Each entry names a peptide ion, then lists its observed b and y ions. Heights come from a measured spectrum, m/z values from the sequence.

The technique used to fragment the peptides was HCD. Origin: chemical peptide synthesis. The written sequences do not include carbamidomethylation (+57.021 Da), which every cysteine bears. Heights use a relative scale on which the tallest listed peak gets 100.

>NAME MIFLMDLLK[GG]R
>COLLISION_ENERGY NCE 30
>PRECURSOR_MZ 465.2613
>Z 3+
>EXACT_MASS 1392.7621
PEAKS
[175.119, 14] = y(1)
[245.132, 41] = b(2)
[265.674, 6] = y(3)^2+
[322.216, 8] = y(4)^2+
[392.200, 36] = b(3)
[417.257, 80] = y(2)
[445.250, 8] = y(6)^2+
[501.792, 5] = y(7)^2+
[505.284, 12] = b(4)
[530.341, 100] = y(3)
[643.425, 44] = y(4)
[751.352, 12] = b(6)
[758.452, 72] = y(5)
[889.492, 96] = y(6)
[1002.576, 22] = y(7)
$$$$

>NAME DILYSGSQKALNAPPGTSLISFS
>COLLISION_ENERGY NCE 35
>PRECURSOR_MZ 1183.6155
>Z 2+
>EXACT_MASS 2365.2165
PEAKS
[229.118, 43] = b(2)
[253.118, 13] = y(2)
[340.150, 3] = y(3)
[342.202, 48] = b(3)
[453.234, 4] = y(4)
[505.266, 14] = b(4)
[592.298, 10] = b(5)
[645.838, 4] = b(12)^2+
[649.319, 3] = b(6)
[681.357, 9] = b(13)^2+
[729.883, 4] = b(14)^2+
[754.398, 3] = y(7)
[857.444, 14] = b(17)^2+
[864.410, 6] = b(8)
[908.472, 11] = y(9)
[1005.525, 100] = y(10)
[1063.542, 12] = b(10)
[1076.562, 5] = y(11)
[1126.102, 4] = y(22)^2+
[1176.626, 8] = b(11)
[1290.669, 8] = b(12)
[1361.706, 21] = b(13)
$$$$

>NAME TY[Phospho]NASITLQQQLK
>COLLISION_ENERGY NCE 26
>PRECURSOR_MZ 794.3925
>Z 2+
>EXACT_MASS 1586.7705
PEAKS
[147.113, 6] = y(1)
[260.197, 5] = y(2)
[345.085, 34] = b(2)
[388.255, 6] = y(3)
[459.128, 32] = b(3)
[516.314, 13] = y(4)
[530.165, 39] = b(4)
[617.197, 10] = b(5)
[644.373, 24] = y(5)
[730.281, 9] = b(6)
[757.457, 24] = y(6)
[831.328, 4] = b(7)
[858.504, 100] = y(7)
[944.412, 3] = b(8)
[971.588, 33] = y(8)
[1058.620, 57] = y(9)
[1072.471, 3] = b(9)
[1129.658, 20] = y(10)
[1200.530, 1] = b(10)
[1243.700, 28] = y(11)
[1441.672, 1] = b(12)
$$$$

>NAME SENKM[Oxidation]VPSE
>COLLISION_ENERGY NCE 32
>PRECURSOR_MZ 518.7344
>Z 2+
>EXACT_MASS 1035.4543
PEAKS
[148.060, 20] = y(1)
[217.082, 25] = b(2)
[235.092, 24] = y(2)
[303.631, 3] = b(5)^2+
[331.125, 4] = b(3)
[332.145, 100] = y(3)
[431.214, 5] = y(4)
[459.220, 16] = b(4)
[606.255, 22] = b(5)
[705.324, 68] = b(6)
[802.376, 5] = b(7)
[820.387, 21] = y(7)
[889.408, 5] = b(8)
$$$$

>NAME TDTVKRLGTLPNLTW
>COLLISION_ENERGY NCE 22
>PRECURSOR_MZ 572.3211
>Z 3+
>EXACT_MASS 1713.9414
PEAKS
[205.097, 83] = y(1)
[217.082, 2] = b(2)
[306.145, 29] = y(2)
[318.130, 2] = b(3)
[417.198, 2] = b(4)
[543.319, 2] = b(10)^2+
[648.867, 25] = b(12)^2+
[649.883, 2] = y(11)^2+
[705.409, 50] = b(13)^2+
[755.933, 100] = b(14)^2+
[1085.631, 1] = b(10)
$$$$

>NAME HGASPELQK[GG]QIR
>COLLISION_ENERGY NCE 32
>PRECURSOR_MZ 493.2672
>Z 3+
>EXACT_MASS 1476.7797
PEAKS
[175.119, 22] = y(1)
[195.088, 11] = b(2)
[225.608, 4] = b(5)^2+
[266.125, 8] = b(3)
[288.203, 17] = y(2)
[290.130, 5] = b(6)^2+
[329.703, 4] = y(4)^2+
[346.672, 2] = b(7)^2+
[353.157, 52] = b(4)
[393.733, 2] = y(5)^2+
[416.262, 35] = y(3)
[450.210, 2] = b(5)
[450.275, 5] = y(6)^2+
[531.770, 2] = b(9)^2+
[563.322, 6] = y(8)^2+
[579.252, 100] = b(6)
[606.838, 1] = y(9)^2+
[642.357, 2] = y(10)^2+
[658.399, 65] = y(4)
[692.336, 24] = b(7)
[786.458, 48] = y(5)
[820.395, 10] = b(8)
[899.542, 17] = y(6)
[1028.585, 3] = y(7)
[1125.637, 1] = y(8)
$$$$